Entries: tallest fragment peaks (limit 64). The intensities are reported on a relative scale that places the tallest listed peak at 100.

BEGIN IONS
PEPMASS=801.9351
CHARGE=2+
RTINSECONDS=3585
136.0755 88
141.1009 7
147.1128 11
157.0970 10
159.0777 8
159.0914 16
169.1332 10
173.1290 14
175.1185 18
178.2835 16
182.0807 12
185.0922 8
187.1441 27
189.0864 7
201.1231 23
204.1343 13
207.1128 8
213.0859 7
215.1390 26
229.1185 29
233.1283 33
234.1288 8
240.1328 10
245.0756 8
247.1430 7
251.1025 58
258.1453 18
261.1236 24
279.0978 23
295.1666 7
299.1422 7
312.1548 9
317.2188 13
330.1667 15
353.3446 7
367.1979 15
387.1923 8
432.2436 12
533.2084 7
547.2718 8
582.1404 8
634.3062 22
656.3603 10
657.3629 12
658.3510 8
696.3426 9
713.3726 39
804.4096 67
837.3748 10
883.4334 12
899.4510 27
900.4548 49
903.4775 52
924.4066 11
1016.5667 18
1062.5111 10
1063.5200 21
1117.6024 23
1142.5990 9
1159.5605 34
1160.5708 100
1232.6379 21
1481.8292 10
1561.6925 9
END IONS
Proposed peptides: {"VGTLDTLVGLSDDLGK": "almost certain, 99%"}
Molecular formula: C69H119N17O26; Error: +2.8 ppm; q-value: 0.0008; Order taken from the database: V1-G2, G9-L10
Explained peaks: y1 at 147.11, y2 at 204.13, y3 at 317.22, y4 at 432.24, y5 at 547.27, y6 at 634.31, y8 at 804.41, y9 at 903.48, y10 at 1016.57, y11 at 1117.60, y12 at 1232.64, b2 at 157.10, b3 at 258.15, b3-H2O at 240.13, int(TLD-H2O) at 312.15, int(TLD) at 330.17

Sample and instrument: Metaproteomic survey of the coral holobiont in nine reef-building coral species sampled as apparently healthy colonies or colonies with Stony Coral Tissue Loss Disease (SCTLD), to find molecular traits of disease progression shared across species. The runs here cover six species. Experimental condition: organism: Pseudodiploria strigosa; material: coral nubbin (tissue with skeleton). Cleaved with trypsin. The instrument used was Orbitrap Fusion Lumos.